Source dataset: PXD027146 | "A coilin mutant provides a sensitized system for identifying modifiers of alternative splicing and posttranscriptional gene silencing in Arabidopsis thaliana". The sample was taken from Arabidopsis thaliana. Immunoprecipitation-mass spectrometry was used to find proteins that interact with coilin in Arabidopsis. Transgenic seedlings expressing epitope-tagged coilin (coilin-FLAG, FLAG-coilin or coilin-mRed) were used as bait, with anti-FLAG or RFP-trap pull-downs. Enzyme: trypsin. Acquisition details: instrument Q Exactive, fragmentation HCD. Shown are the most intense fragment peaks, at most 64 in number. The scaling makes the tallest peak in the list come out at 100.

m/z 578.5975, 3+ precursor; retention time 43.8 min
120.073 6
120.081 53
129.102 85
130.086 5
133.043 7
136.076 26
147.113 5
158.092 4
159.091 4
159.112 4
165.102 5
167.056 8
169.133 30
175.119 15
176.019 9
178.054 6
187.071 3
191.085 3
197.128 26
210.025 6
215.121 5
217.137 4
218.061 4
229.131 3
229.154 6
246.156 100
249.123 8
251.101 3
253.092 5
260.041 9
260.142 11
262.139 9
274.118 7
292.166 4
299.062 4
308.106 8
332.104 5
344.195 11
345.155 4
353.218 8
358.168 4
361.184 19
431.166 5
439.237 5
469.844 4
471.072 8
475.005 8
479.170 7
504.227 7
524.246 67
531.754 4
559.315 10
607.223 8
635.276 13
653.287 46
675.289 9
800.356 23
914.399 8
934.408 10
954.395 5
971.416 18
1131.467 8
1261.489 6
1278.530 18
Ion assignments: 120.081 is immonium F | 133.043 is immonium C(cam) | 136.076 is immonium Y | 158.092 is y(1)-NH3 | 169.133 is int PV-CO | 175.119 is y(1) | 187.071 is int DA | 197.128 is int PV | 218.061 is int C(cam)G | 229.131 is y(2)-NH3 | 246.156 is y(2) | 260.142 is b(2) | 308.106 is int FC(cam) | 332.104 is int C(cam)GN | 344.195 is int PVF | 361.184 is y(3) | 439.237 is b(4)-NH3 | 479.170 is int FC(cam)GN | 504.227 is int PVFC(cam) | 524.246 is y(4) | 635.276 is y(5)-H2O | 653.287 is y(5) | 675.289 is int PVFC(cam)GN | 800.356 is y(6) | 914.399 is y(7) | 954.395 is y(8)-NH3 | 971.416 is y(8) | 1261.489 is y(10)-NH3 | 1278.530 is y(10)
Leading candidate: MKPVFC(cam)GNFEYDAR
Est. probability: 98%
Not ruled out: none found
PTMs: carbamidomethylation on C6; Formula: C77H112N20O22S2; Calculated monoisotopic mass: 1732.7701 Da; Precursor mass error: +0.3 ppm